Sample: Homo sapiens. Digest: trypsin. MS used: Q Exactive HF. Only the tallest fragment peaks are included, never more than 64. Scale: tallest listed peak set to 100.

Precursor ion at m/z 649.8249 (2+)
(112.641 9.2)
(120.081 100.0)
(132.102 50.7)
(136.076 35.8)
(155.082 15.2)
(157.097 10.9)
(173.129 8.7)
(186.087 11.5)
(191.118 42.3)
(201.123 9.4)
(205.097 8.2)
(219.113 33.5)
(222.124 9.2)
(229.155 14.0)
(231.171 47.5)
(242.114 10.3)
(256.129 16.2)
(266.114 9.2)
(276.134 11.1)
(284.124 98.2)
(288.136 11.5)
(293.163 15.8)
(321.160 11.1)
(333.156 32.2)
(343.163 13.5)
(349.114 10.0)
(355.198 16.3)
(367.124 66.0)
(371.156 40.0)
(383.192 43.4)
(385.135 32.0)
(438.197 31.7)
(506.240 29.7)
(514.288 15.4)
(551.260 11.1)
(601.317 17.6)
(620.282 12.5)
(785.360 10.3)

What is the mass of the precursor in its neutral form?
1297.635 Da, calculated as (m/z − 1.00728) × 2.

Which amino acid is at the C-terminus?
It is leucine or isoleucine (L/I).

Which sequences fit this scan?
AFGQFFSPGEVI
How sure: 99%
Alternative assignments: none

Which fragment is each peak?
120.081 -> imm. F; 132.102 -> y1; 191.118 -> a2; 219.113 -> b2; 231.171 -> y2; 242.114 -> SPG internal; 266.114 -> PGE-H2O internal; 276.134 -> b3; 284.124 -> PGE internal; 333.156 -> FGQ internal; 371.156 -> SPGE internal; 383.192 -> PGEV internal; 514.288 -> y5; 551.260 -> b5; 601.317 -> y6; 785.360 -> b7

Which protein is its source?
Mucin-5B (MUC5B, Q9HC84), residues 4947 to 4958.

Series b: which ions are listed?
b2, b3, b5 and b7.

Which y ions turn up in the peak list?
y1, y2, y5 and y6.

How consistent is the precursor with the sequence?
A theoretical m/z of 649.8244 puts the error at +0.7 ppm.